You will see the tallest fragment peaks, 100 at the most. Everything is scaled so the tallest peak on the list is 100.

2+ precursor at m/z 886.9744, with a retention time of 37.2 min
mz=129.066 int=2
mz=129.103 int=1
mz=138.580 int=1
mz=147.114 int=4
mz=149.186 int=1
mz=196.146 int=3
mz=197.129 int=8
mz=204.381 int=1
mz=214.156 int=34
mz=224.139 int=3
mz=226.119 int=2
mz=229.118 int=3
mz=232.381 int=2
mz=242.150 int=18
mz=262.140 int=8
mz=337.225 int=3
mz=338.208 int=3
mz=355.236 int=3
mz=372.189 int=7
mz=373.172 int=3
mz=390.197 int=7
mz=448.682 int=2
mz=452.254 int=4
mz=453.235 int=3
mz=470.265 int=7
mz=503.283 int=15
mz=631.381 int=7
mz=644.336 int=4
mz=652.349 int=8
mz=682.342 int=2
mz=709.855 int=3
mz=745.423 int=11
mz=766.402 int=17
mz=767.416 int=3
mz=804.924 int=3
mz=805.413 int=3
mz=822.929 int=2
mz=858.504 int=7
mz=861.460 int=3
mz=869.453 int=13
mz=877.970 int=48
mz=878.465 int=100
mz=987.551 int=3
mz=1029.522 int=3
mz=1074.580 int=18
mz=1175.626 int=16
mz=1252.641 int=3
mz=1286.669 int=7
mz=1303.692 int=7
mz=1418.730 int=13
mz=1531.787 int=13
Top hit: QILDQTSEINKLQDK
Match confidence: confident
Cleavages seen: 14 of 14
Measured neutral mass: 1771.934 Da
Matched peaks: p-NH3++ at 878.465; p-H2O++ at 877.970; a2 at 214.156; y9 at 1074.580; b2 at 242.150; y13++ at 766.402; y10 at 1175.626; y4 at 503.283; y12 at 1418.730; y13 at 1531.787; y6 at 745.423; y2 at 262.140; y11++ at 652.349; y11-NH3 at 1286.669; y3-H2O at 372.189; y11 at 1303.692; b4 at 470.265; y7 at 858.504; y5 at 631.381; y3 at 390.197; b4-H2O at 452.254; y1 at 147.114; b3-NH3 at 338.208; int LD at 229.118; y3-NH3 at 373.172; y8 at 987.551; b2-H2O at 224.139; y12++ at 709.855; b3-H2O at 337.225; b14-NH3++ at 805.413; b4-NH3 at 453.235; b14-H2O++ at 804.924; b3 at 355.236; b11-H2O at 1252.641; b6-NH3 at 682.342; y14++ at 822.929; y1-H2O at 129.103

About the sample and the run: The analysed material came from Homo sapiens. enzyme=trypsin. Frag. method: HCD.